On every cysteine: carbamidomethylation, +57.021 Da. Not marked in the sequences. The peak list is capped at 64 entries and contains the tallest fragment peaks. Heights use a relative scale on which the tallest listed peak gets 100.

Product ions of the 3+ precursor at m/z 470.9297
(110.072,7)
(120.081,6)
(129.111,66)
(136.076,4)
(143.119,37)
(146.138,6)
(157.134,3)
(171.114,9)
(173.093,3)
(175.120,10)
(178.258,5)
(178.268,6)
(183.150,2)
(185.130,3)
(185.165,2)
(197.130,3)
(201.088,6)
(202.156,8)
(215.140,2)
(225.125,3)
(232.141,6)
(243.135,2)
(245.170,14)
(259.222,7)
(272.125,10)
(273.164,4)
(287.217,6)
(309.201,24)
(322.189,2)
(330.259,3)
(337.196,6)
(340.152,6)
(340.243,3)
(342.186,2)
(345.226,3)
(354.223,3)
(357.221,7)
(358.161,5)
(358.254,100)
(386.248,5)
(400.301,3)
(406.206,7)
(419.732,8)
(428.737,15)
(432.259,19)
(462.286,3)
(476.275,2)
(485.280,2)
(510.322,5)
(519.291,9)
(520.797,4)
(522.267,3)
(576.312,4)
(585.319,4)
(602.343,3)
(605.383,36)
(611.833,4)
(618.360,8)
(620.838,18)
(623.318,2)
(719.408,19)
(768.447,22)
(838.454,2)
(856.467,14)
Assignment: GLAEAIHTVLSGSR
Conf.: 99%
Modifications: none | Molecular formula: C60H103N19O20 | Monoisotopic mass: 1409.7627 Da | Explained intensity: 31% | Backbone bonds with an ion: 10 of 13 | Protein match: Probable two-component response regulator protein (RHE_CH01734, Q2K9F7) | Residues: 111-124 | Order taken from the database: G1-L2, S11-S13
Fragment assignments: 110.072 (imm H), 143.119 (a2), 171.114 (b2), 175.120 (y1), 272.125 (int AEA), 322.189 (int AIH), 406.206 (y4), 419.732 (y8-H2O++), 428.737 (y8++), 476.275 (y9-H2O++), 485.280 (y9++), 519.291 (y5), 520.797 (y10++), 576.312 (y11-H2O++), 585.319 (y11++), 611.833 (y12-H2O++), 618.360 (y6), 620.838 (y12++), 719.408 (y7), 838.454 (y8-H2O), 856.467 (y8)

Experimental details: Source organism: Rhizobium etli CFN 42. The sample: strain: CFN42; material: bacteroids from root nodules; setting: symbiosis with Phaseolus vulgaris; time: 18 days post-inoculation. Cleavage enzyme: trypsin. Fragment spectra were generated by HCD and measured on LTQ.